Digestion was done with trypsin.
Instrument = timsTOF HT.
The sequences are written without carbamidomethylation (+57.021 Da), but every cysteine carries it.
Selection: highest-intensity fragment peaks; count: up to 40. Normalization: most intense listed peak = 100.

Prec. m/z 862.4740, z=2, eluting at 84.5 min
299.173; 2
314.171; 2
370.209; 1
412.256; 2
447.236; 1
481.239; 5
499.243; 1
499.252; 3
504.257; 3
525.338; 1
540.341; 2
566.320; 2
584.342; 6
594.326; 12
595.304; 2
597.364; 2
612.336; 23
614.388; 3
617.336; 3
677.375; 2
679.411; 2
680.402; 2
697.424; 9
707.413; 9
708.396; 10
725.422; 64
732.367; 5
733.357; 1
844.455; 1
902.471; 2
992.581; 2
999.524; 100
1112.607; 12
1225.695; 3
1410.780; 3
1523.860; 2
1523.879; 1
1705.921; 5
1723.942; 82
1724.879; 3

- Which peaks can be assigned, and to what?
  {"447.236": "y4", "504.257": "y5", "617.336": "y6", "732.367": "y7", "902.471": "y9", "999.524": "y10", "1112.607": "y11", "1225.695": "y12", "677.375": "y13²⁺", "1410.780": "y14", "1523.860": "y15", "314.171": "b3", "499.252": "b5", "612.336": "b6", "725.422": "b7", "992.581": "b10", "481.239": "b5-H2O", "594.326": "b6-H2O", "595.304": "b6-NH3", "707.413": "b7-H2O", "708.396": "b7-NH3", "584.342": "a6", "697.424": "a7", "1723.942": "parent", "299.173": "int. LGQ", "370.209": "int. ALGQ", "412.256": "int. LGQL"}

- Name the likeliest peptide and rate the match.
  EALGQLIPGLDIGSQGR - secure

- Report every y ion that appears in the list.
  y4, y5, y6, y7, y9, y10, y11, y12, y13, y14 and y15.